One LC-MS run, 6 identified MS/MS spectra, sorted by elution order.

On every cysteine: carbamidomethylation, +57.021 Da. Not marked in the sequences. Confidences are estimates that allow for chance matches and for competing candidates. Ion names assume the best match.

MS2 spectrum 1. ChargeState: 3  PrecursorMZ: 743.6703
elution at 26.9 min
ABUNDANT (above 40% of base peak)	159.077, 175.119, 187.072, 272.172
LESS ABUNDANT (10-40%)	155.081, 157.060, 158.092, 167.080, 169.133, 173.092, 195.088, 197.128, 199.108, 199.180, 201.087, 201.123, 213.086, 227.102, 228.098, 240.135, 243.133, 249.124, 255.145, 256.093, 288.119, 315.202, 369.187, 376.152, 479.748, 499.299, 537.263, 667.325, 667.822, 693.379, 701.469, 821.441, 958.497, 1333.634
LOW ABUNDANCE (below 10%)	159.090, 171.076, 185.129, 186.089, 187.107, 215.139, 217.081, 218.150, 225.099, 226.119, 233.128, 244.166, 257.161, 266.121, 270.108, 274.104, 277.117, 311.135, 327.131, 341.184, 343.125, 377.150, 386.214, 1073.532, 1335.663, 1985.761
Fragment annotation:
a(2)	159.077
y(1)	175.119
b(2)	187.072
y(2)	272.172
y(8)	821.441
y(2)-NH3	255.145
y(9)	958.497
b(3)-H2O	256.093
internal TP	199.108
y(12)	1333.634
y(12)^2 isotope	667.822
internal AE	201.087
y(1)-NH3	158.092
internal PYD	376.152
y(12)^2	667.325
y(6)	693.379
internal SAE	288.119
y(3)-NH3	369.187
internal AE-CO	173.092
y(9)^2	479.748
internal HG	195.088
y(4)	499.299
internal EF-CO	249.124
y(10)^2	537.263
b(3)	274.104
y(10)	1073.532
y(3)	386.214
b(4)-H2O	343.125
internal SAE-H2O	270.108
internal EF	277.117
internal GAG	186.089
Best candidate: DASSAEFSTPYDHGAGHINPR
Conf.: confident, 99%
Alternatives: none found

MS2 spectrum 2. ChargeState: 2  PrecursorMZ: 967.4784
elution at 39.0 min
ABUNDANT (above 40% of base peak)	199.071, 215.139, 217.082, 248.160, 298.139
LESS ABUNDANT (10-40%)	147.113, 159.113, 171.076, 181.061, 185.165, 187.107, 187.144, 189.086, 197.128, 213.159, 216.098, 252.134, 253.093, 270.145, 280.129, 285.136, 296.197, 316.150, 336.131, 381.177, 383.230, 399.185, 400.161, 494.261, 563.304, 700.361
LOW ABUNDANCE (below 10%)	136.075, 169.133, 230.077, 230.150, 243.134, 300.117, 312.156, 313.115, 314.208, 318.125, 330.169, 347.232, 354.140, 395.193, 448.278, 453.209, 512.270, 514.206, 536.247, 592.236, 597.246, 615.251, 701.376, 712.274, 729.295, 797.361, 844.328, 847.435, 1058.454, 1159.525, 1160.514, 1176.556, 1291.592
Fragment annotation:
b(2)-H2O	199.071
b(3)-H2O	298.139
b(2)	217.082
y(2)	248.160
internal LT	215.139
internal LT-CO	187.144
internal HD	253.093
b(3)	316.150
internal LT-H2O	197.128
a(2)	189.086
y(1)	147.113
y(6)	700.361
internal SV-CO	159.113
internal VL-CO	185.165
internal SV	187.107
internal NT	216.098
y(5)	563.304
internal VL	213.159
internal HDT-H2O	336.131
internal FHD	400.161
internal VLT-H2O	296.197
internal FH	285.136
y(4)	448.278
y(2)-H2O	230.150
b(5)-H2O	512.270
internal HDT	354.140
internal NFHD	514.206
internal HDTV	453.209
internal DN	230.077
y(11)	1291.592
y(10)-NH3	1159.525
y(10)	1176.556
internal VLT	314.208
y(3)	347.232
y(7)	847.435
Best candidate: ESVLTLDNTNFHDTVTK
Conf.: confident, 99%
Alternatives: none found

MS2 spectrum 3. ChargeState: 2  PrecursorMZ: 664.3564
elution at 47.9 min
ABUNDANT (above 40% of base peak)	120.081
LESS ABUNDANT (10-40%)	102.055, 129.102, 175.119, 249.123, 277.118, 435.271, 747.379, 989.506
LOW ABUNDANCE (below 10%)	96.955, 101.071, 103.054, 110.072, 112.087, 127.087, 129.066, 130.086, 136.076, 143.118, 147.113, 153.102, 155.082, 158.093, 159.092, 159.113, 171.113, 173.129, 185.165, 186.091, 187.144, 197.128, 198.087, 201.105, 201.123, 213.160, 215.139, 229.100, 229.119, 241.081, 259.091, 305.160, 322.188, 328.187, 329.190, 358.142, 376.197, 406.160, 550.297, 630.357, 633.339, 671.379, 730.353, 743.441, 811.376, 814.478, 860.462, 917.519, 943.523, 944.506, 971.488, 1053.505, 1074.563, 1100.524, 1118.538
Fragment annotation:
y(1)	175.119
a(2)	129.102
immonium E	102.055
y(8)	943.523
immonium Q	101.071
y(7)	814.478
y(9)	1074.563
y(1)-NH3	158.093
y(5)	630.357
y(6)	743.441
immonium R-NH3	112.087
Best candidate: GVPMEALVEQVR
Conf.: fairly confident, 90%
Alternatives: none found
Probably co-isolated: FEELNM[Oxidation]DLFR (2+), giving b(2) 277.118, y(2) 322.188, b(3) 406.160, y(3) 435.271, y(4) 550.297, y(6) 811.376, y(8) 1053.505

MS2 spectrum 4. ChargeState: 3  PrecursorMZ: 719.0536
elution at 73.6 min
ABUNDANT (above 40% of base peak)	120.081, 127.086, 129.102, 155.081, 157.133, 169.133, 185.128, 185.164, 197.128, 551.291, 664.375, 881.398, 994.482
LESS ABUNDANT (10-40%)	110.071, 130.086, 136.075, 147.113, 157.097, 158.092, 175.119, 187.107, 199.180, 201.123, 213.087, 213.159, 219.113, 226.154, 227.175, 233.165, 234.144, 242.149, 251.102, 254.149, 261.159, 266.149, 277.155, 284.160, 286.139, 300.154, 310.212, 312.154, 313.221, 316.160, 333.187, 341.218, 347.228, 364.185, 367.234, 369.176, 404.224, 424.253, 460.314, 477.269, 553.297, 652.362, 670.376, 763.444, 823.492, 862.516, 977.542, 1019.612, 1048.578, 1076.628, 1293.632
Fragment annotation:
immonium F	120.081
y(5)	551.291
b(9)	994.482
y(6)	664.375
b(8)	881.398
a(2)	185.164
y(7)	763.444
y(1)	175.119
y(4)	404.224
immonium H	110.071
b(2)	213.159
b(12)	1293.632
y(1)-NH3	158.092
y(3)	333.187
internal ADV	286.139
internal IAD	300.154
y(9)	977.542
y(10)	1048.578
y(3)-NH3	316.160
y(8)	862.516
Best candidate: VITDHGEELIADVVLFATGR
Conf.: confident, 99%
Alternatives: none found
Probably co-isolated: ALGVETVPVLVGPVSYLLLSK (3+), giving y(1) 147.113, b(2) 185.128, y(2) 234.144, b(3) 242.149, b(4) 341.218, y(3) 347.228, y(4) 460.314, b(7) 670.376, y(7) 823.492, y(9) 1019.612, y(10) 1076.628

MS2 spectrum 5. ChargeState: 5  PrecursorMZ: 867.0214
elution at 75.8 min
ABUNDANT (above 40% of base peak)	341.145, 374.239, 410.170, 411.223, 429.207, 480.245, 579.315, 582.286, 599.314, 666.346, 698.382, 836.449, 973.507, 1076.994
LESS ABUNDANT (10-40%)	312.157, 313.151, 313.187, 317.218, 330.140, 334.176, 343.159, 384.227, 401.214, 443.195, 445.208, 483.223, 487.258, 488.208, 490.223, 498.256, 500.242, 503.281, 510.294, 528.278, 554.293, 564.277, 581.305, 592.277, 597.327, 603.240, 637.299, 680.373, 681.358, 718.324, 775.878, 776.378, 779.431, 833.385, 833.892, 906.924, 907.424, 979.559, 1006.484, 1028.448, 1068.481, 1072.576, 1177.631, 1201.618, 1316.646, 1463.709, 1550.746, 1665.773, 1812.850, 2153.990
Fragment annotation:
y(8)	836.449
y(9)	973.507
b(6)	599.314
b(7)	698.382
internal PNE	341.145
internal FFD	410.170
internal PALE	411.223
y(4)	374.239
y(19)^2	1076.994
b(6)-NH3	582.286
internal VSQN	429.207
y(6)	666.346
y(14)	1550.746
b(7)-NH3	681.358
internal PNEFD	603.240
y(10)-NH3^2	528.278
y(12)	1316.646
b(5)	500.242
y(15)	1665.773
y(5)	503.281
y(11)	1201.618
y(10)	1072.576
internal SQN	330.140
b(6)-H2O	581.305
y(9)^2	487.258
y(16)^2 isotope	907.424
internal PALES	498.256
internal DLN	343.159
y(13)	1463.709
y(15)^2 isotope	833.892
y(16)	1812.850
y(14)^2 isotope	776.378
internal PALESV	597.327
b(10)	979.559
y(16)^2	906.924
y(14)^2	775.878
y(19)-NH3^2	1068.481
b(5)-NH3	483.223
b(7)-H2O	680.373
internal NVV	313.187
y(11)^3	401.214
y(7)	779.431
y(15)^2	833.385
y(19)^3	718.324
internal TPN	313.151
y(3)	317.218
internal SVF	334.176
Best candidate: AVSQNVVPALESVFFDLNFTPNEFDSFDEVHGLYEGGIK
Conf.: confident, 99%
Alternatives: none found

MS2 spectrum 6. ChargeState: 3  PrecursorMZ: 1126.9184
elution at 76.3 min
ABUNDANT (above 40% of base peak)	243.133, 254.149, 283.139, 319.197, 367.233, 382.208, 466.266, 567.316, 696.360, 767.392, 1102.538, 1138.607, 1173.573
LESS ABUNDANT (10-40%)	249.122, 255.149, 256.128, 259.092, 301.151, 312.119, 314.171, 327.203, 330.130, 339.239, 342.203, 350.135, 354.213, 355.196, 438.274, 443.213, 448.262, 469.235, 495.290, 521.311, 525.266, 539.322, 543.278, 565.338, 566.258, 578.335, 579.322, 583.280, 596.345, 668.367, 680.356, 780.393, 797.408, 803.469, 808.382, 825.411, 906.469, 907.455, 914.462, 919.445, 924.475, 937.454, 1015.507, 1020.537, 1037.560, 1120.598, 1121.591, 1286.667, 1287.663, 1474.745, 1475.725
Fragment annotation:
y(4)	466.266
y(3)	319.197
internal PGV	254.149
y(11)	1173.573
y(7)	767.392
y(10)	1102.538
b(2)	243.133
internal PAN	283.139
internal PGVLAE	567.316
internal PGVL	367.233
internal PANV	382.208
b(11)	1138.607
y(8)	914.462
y(5)	565.338
b(11)-NH3	1121.591
b(9)-NH3	907.455
internal AEE	330.130
b(5)-H2O	525.266
b(9)	924.475
y(9)	1015.507
internal EE	259.092
y(6)	680.356
b(9)-H2O	906.469
y(12) isotope	1287.663
y(12)	1286.667
b(5)	543.278
b(10)	1037.560
b(11)-H2O	1120.598
b(10)-NH3	1020.537
internal LAE	314.171
internal TPGV	355.196
b(3)	342.203
y(14)	1474.745
internal PANVL	495.290
internal VNS	301.151
internal LVN	327.203
internal FSD	350.135
b(8)-NH3	808.382
y(4)-H2O	448.262
internal TF	249.122
b(8)	825.411
internal SPA	256.128
internal AEE-H2O	312.119
internal LAEE	443.213
Best candidate: ELVNSPANVLTPGVLAEEASTIASTFSDVFTAK
Conf.: confident, 99%
Alternatives: none found

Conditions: Proteins were proteolysed with trypsin. Fragmentation type: HCD.